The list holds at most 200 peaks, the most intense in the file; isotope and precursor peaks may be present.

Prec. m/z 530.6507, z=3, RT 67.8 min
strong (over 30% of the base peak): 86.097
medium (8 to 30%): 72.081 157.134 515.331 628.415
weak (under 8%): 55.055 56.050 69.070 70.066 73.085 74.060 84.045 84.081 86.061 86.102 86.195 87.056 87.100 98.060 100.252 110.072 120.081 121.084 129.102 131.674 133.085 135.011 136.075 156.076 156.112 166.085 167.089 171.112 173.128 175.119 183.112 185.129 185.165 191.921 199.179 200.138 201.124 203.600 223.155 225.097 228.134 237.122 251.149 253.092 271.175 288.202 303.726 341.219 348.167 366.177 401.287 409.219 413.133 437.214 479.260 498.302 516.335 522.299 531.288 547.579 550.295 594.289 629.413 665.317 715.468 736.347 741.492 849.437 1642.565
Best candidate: IALDHIDAIINIIR
Match probability: 0.99
Calculated monoisotopic mass: 1588.9301 Da; Share of listed intensity explained: 67%; Backbone bonds with an ion: 8 of 13; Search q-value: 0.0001; Measured neutral mass: 1588.930 Da
What each peak is: Imm-L/I = 86.10, Imm-N = 87.06, Imm-H = 110.07, a2 = 157.13, y1 = 175.12, b2 = 185.13, internal IN-CO = 200.14, internal HI-CO = 223.16, internal DH-CO = 225.10, internal IN = 228.13, internal HI = 251.15, internal DH = 253.09, y2-NH3 = 271.18, y2 = 288.20, internal IIN = 341.22, internal LDH = 366.18, y3 = 401.29, internal ALDH = 437.21, internal LDHI = 479.26, y4-NH3 = 498.30, y4 = 515.33, y4 M+1 = 516.34, b5 = 550.30, y5 = 628.42, y5 M+1 = 629.41, y6 = 741.49, b8 = 849.44

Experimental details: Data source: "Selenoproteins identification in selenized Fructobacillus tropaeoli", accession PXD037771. The origin of the sample is Fructobacillus tropaeoli. Recorded for this sample: strain: CRL 2034; material: cell-free extract; medium: MRSf; time: 24 h growth; extract: size-exclusion chromatography selenium peak fraction, trypsin digest. Digestion protease: trypsin. The instrument in this experiment was Q Exactive HF; ions were fragmented by HCD.